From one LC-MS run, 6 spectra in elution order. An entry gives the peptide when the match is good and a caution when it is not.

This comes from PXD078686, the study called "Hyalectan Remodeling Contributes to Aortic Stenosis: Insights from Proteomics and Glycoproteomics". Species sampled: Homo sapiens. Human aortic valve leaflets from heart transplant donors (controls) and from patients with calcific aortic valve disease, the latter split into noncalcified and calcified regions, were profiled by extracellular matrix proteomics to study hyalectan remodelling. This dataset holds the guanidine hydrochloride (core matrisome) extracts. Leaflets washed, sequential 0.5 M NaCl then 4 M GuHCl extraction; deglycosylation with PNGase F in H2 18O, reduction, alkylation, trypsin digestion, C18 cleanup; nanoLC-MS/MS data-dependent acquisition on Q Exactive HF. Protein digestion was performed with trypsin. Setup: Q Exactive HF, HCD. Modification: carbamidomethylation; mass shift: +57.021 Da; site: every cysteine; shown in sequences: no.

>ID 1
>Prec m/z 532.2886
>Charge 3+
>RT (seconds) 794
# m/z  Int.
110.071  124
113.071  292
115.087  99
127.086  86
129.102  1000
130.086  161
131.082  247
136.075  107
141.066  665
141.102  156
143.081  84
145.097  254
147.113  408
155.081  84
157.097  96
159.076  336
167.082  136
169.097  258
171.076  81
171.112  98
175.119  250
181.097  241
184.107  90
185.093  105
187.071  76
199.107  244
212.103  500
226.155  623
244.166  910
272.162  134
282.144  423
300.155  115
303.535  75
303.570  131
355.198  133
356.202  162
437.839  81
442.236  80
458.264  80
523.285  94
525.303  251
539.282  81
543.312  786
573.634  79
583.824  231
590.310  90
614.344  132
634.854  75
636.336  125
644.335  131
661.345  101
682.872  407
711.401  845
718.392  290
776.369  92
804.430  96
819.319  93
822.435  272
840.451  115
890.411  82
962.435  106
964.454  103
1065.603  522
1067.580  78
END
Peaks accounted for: 129.10 is y1-H2O; 130.09 is y1-NH3; 131.08 is a2; 141.07 is b2-H2O; 141.10 is internal-AP-CO; 147.11 is y1; 159.08 is b2; 169.10 is internal-AP; 171.11 is internal-PT-CO; 181.10 is internal-PT-H2O; 199.11 is internal-PT; 212.10 is b3-H2O; 226.16 is y2-H2O; 244.17 is y2; 272.16 is y5^2; 282.14 is internal-PTT-H2O; 300.16 is internal-PTT; 355.20 is internal-PKE; 356.20 is y7^2; 442.24 is b9^2; 523.29 is internal-PKEPA; 525.30 is y5-H2O; 543.31 is y5; 583.82 is y11^2; 614.34 is y6; 682.87 is y13^2; 711.40 is y7; 718.39 is y14^2; 822.44 is y8-H2O; 840.45 is y8; 1065.60 is y10
Shortlist:
  GTAPTTPKEPAPTTPK with an M+1 precursor 0.99
Bonds covered: 10 of 15 | Protein: Proteoglycan 4 (PRG4, Q92954) | Neutral mass: 1593.844 Da (M+1 peak) | Order not shown by the fragments: G1-T2, P4-T5, P7-K8, P12-T14

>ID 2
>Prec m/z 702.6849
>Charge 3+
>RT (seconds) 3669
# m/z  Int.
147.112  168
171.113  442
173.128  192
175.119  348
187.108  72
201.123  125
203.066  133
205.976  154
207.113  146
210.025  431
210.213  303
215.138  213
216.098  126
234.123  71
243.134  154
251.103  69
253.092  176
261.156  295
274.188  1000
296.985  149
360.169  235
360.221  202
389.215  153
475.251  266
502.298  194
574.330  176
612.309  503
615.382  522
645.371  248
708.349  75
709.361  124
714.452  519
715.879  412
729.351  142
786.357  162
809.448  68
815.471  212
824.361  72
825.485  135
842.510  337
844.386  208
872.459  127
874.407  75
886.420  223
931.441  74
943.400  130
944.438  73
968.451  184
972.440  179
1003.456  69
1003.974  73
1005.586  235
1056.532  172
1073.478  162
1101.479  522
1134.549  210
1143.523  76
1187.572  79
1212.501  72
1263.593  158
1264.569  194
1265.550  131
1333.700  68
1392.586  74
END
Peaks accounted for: 175.12 is y1; 203.07 is b2; 274.19 is y2; 389.22 is y3; 502.30 is y4; 615.38 is y5; 714.45 is y6; 729.35 is b6; 825.49 is y7-NH3; 842.51 is y7; 844.39 is b7; 944.44 is a8; 972.44 is b8; 1005.59 is y8; 1101.48 is b9
Shortlist:
  SDLERQN(deam)QEYQVLLDVR 0.95
Bonds covered: 12 of 16 | Neutral mass: 2105.033 Da | Order not shown by the fragments: S1-D2, L3-Q6

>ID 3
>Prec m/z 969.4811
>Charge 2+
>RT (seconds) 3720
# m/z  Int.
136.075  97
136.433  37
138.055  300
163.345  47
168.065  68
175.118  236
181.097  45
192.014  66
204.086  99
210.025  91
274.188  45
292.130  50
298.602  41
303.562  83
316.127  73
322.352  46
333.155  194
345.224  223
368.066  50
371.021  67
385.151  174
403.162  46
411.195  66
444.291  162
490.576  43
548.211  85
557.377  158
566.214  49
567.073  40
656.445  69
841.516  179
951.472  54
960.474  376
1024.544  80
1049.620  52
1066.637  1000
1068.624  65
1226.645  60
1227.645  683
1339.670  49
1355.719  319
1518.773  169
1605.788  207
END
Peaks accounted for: 136.08 is Y immonium; 175.12 is y1; 274.19 is y2; 292.13 is internal-GFS; 316.13 is b3-NH3; 333.16 is b3; 345.22 is y3; 403.16 is b4-NH3; 411.20 is internal-PQGQ; 444.29 is y4; 557.38 is y5; 656.45 is y6; 841.52 is y8; 960.47 is precursor-H2O^2; 1049.62 is y10-NH3; 1066.64 is y10; 1355.72 is y12; 1518.77 is y13; 1605.79 is y14
Shortlist:
  QGFSYQ(deam)CPQGQVIVAVR 0.98
Bonds covered: 11 of 16 | Protein: Dermatopontin (DPT, Q07507) | Neutral mass: 1936.948 Da | Order not shown by the fragments: Q1-F3, Q6-C7, P8-Q9, G10-Q11

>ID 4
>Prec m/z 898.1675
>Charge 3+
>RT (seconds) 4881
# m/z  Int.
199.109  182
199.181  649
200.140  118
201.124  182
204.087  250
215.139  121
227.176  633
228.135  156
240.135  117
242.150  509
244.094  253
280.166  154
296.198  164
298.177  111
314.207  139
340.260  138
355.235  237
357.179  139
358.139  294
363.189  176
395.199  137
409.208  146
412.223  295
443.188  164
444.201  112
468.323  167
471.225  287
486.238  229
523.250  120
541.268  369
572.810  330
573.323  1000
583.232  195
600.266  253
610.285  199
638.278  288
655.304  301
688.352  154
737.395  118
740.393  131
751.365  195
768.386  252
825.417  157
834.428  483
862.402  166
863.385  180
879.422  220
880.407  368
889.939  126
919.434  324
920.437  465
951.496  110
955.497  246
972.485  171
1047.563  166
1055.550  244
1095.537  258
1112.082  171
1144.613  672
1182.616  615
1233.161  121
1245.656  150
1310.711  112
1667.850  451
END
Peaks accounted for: 199.18 is a2; 227.18 is b2; 280.17 is internal-PIS-H2O; 296.20 is internal-LTV-H2O; 298.18 is internal-PIS; 314.21 is internal-LTV; 340.26 is b3; 355.24 is internal-ILQ; 363.19 is y3; 468.32 is b4; 471.23 is internal-LEPM; 486.24 is internal-PMEK; 573.32 is y5; 688.35 is y6; 825.42 is y7; 834.43 is y14^2; 889.94 is y15-H2O^2; 955.50 is y16^2; 972.49 is y8; 1055.55 is y18^2; 1112.08 is y19^2; 1182.62 is y10; 1310.71 is y11; 1667.85 is y14
Shortlist:
  LILQLTVLEPMEKPIFHDPISEK with an M+2 precursor 0.99
Bonds covered: 13 of 22 | Protein: Matrix-remodeling-associated protein 5 (MXRA5, Q9NR99) | Neutral mass: 2691.481 Da (M+2 peak) | Order not shown by the fragments: T6-V7, L8-E9, P10-E12, P14-I15, P19-I20, S21-K23

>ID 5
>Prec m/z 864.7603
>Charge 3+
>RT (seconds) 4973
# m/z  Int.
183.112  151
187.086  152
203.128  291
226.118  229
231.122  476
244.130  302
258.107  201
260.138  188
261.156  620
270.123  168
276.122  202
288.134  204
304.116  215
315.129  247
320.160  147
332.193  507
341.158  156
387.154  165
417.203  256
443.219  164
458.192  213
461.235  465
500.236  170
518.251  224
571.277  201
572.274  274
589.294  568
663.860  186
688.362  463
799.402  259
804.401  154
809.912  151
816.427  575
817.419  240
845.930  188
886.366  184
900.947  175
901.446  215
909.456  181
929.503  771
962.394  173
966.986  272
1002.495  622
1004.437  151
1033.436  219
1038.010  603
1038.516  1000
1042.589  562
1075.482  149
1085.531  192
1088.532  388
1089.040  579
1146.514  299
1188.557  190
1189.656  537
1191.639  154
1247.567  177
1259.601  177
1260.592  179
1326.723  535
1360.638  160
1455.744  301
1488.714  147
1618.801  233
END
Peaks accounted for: 231.12 is y4^2; 244.13 is y2-NH3; 258.11 is internal-QE; 260.14 is internal-WT-CO; 261.16 is y2; 270.12 is internal-WT-H2O; 288.13 is internal-WT; 315.13 is internal-ADQ; 332.19 is y3; 443.22 is y4-H2O; 461.24 is y4; 571.28 is y5-H2O; 572.27 is y5-NH3; 589.29 is y5; 663.86 is y11^2; 688.36 is y6; 799.40 is y7-NH3; 809.91 is y13^2; 816.43 is y7; 900.95 is y15-NH3^2; 901.45 is y15-NH3^2+i; 909.46 is y15^2; 929.50 is y8; 966.99 is y16^2; 1002.50 is y17^2; 1038.01 is y18^2; 1038.52 is y18^2+i; 1042.59 is y9; 1088.53 is y19^2; 1089.04 is y19^2+i; 1189.66 is y10; 1326.72 is y11; 1455.74 is y12; 1618.80 is y13
Shortlist:
  LN(deam)WTAADQAYEHFIIQVQEANK with an M+2 precursor 0.85
Bonds covered: 17 of 21 | Protein: Tenascin (TNC, P24821) | Neutral mass: 2591.259 Da (M+2 peak) | Order not shown by the fragments: L1-W3, Q8-A9, N21-K22

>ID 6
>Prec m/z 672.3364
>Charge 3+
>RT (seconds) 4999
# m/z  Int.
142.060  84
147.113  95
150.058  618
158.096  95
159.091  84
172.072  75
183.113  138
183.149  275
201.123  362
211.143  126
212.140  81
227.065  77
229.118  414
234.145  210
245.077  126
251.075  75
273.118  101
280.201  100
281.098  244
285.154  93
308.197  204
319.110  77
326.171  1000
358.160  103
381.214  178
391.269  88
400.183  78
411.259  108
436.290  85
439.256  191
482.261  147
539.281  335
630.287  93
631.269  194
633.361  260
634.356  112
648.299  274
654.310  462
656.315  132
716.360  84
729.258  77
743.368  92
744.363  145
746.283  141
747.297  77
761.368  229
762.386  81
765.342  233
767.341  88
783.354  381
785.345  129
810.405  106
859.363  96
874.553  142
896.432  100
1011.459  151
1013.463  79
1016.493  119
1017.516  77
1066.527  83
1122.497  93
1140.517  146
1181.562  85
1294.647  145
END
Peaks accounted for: 762.39 is y6; 1181.56 is b10; 1294.65 is y11
Shortlist:
  FSNQKDIANYALSCNLR with an M+1 precursor 0.40
Neutral mass: 2013.987 Da (M+1 peak)